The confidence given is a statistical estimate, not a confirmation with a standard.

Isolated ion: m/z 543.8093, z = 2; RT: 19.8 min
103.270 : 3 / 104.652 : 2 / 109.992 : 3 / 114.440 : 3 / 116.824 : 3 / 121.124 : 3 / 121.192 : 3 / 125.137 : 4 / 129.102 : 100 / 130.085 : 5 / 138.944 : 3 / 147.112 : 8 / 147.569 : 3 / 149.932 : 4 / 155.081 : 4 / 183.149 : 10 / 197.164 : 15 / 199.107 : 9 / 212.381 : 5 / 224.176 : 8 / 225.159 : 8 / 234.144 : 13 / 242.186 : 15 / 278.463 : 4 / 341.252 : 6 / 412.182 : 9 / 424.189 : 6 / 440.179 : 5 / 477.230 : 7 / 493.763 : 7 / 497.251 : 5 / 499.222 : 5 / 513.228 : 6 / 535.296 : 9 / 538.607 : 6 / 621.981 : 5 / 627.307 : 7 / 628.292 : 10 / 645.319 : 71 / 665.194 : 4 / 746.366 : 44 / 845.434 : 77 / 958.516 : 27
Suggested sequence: KIVTPANESK (confidence 99%)
Elemental formula: C47H83N13O16; Precursor error: -3.7 ppm; Explained intensity: 78%; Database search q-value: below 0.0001; Protein match: Phospholipid/glycerol acyltransferase (Fjoh_0833, A5FLQ1); Position in protein: 292-301; Organism: Flavobacterium johnsoniae; Residues whose order the peaks leave open: P5-A6, N7-E8
Matched peaks:
y1	147.112
y2	234.144
y4	477.230
y6	645.319
y7	746.366
y8	845.434
y9	958.516
b2	242.186
b3	341.252
y1-H2O	129.102
y1-NH3	130.085
y6-H2O	627.307
y6-NH3	628.292
b2-H2O	224.176
b2-NH3	225.159
prec-NH3 2+	535.296
internal TP	199.107
internal PANE	412.182

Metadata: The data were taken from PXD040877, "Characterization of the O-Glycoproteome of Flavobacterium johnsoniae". The origin of the sample is Flavobacterium johnsoniae UW101. Experimental condition: strain: UW101; extract: SDS-PAGE gel bands, trypsin digest. Cleavage enzyme: trypsin. Source instrument: Orbitrap Fusion Lumos.